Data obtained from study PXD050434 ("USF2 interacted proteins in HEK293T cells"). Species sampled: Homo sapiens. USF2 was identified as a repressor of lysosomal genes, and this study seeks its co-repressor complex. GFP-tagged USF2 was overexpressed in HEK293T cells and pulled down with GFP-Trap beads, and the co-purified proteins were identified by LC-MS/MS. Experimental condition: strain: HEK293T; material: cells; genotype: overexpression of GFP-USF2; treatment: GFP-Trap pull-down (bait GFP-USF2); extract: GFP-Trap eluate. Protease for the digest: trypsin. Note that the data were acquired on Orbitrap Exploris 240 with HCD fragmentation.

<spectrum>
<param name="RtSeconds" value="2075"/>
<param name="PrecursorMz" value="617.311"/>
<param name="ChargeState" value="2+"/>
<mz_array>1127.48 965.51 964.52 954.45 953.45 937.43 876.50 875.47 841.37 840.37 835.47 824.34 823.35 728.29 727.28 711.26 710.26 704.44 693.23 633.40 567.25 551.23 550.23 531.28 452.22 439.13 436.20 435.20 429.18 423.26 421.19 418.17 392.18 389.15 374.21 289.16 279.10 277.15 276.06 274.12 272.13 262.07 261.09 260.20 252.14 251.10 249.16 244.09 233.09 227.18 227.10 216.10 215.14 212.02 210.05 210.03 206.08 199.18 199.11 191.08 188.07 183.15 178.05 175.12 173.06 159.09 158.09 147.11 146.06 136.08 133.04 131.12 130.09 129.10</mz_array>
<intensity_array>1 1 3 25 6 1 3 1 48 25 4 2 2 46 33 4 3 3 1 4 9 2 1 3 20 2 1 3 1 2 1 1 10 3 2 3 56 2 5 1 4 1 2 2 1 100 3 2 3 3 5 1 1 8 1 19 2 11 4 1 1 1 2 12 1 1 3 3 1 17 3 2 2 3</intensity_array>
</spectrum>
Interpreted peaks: 147.11 y1; 260.20 y2; 423.26 y3; 633.40 y5; 704.44 y6; 835.47 y7; 964.52 y8; 531.28 y9++; 173.06 b2; 129.10 y1-H2O; 130.09 y1-NH3; 136.08 imm. Y
Proposed sequence: GDPEMAPIYLK
Probability: 90%
Mods: none
Formula: C56H88N12O17S
Share of listed intensity explained: 8%
Species: Homo sapiens
Precursor neutral mass: 1232.607 Da
Residues whose order the peaks leave open: G1-D2, P7-I8